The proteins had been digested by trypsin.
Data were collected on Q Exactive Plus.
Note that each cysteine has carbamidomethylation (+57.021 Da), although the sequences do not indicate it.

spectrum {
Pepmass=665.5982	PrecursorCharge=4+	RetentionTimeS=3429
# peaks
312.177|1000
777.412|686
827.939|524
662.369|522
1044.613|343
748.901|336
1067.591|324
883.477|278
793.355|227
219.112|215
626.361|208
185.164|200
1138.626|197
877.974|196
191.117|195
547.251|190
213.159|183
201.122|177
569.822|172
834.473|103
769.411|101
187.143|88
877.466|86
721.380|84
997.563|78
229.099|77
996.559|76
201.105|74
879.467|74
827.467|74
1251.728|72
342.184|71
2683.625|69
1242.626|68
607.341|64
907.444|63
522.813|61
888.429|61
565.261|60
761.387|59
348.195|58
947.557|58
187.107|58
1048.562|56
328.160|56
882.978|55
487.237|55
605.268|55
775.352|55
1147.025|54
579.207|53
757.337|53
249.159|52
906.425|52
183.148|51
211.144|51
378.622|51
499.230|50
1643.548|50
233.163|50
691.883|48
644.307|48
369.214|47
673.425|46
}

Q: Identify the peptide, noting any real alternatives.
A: FASSTAPMIVTGGGMLAAINTLKDHR
Chance of being right: 0.99

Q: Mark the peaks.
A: 312.177 y2+ +HR; 883.477 y7+; 996.559 y8+ +I; 1067.591 y9+ +A; 1138.626 y10+ +A; 569.822 y10++; 1251.728 y11+ +L; 626.361 y11++; 691.883 y12++ +M; 748.901 y14++ +GG; 777.412 y15++ +G; 827.939 y16++ +T; 877.466 y17++ +V; 219.112 b2+ +FA; 565.261 b6+; 793.355 b8+ +PM; 906.425 b9+ +I; 201.105 b2-H2O+; 547.251 b6-H2O+; 644.307 b7-H2O+; 775.352 b8-H2O+; 888.429 b9-H2O+; 191.117 a2+; 185.164 internal IV-CO; 201.122 internal VT; 213.159 internal IV; 229.099 internal PM; 342.184 internal PMI; 997.563 y8+ 13C

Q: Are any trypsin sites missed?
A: Number missed: 1, directly after K23.

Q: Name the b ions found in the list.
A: b2, b6, b8 and b9.

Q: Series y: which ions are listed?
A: y2, y7, y8, y9, y10, y11, y12, y14, y15, y16 and y17.

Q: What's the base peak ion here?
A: The identity of the m/z 312.177 peak is y2+: the last 2 residues (HR), charge 1+.